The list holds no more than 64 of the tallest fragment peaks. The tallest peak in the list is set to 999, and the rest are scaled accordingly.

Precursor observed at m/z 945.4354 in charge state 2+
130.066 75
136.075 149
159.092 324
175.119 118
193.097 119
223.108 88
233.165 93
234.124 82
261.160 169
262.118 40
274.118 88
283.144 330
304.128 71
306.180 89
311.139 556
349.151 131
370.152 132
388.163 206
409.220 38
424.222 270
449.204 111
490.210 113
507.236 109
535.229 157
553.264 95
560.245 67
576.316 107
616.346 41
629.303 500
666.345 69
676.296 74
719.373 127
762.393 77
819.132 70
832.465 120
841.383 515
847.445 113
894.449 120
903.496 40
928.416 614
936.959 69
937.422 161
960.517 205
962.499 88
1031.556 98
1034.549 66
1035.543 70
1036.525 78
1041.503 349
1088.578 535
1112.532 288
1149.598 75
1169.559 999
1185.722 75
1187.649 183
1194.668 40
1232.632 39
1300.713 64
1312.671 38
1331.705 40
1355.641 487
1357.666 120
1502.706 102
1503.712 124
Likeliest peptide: WSNFWGALSPDGYYAR
Conf.: 0.99
Modified residues: none; Elemental formula: C90H116N22O24; Share of listed intensity explained: 51%; Backbone bonds with an ion: 11 of 15; From protein: Procollagen-lysine,2-oxoglutarate 5-dioxygenase 2 (PLOD2, O00469); Position in protein: 425-440; Species: Homo sapiens; Observed mass: 1888.856 Da
Annotation:
immonium Y	136.075
immonium W	159.092
y1	175.119
internal NF-CO	234.124
internal NF	262.118
b2	274.118
internal SNF	349.151
b3-H2O	370.152
b3	388.163
y3	409.220
a4	507.236
b4	535.229
y5	629.303
y7	841.383
y8	928.416
y9	1041.503
y10	1112.532
y11	1169.559
y12	1355.641
y13	1502.706
y13+i	1503.712

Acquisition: The sample derives from Homo sapiens. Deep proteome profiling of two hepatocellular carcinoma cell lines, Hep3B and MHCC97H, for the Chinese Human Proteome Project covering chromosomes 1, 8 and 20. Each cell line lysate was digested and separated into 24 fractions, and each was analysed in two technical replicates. Conditions of this sample: run type: fraction series; strain: MHCC97H; material: cells; health: hepatocellular carcinoma; method: Q Exactive, data-dependent LC-MS/MS; fraction: fraction 18. The data were collected using HCD fragmentation.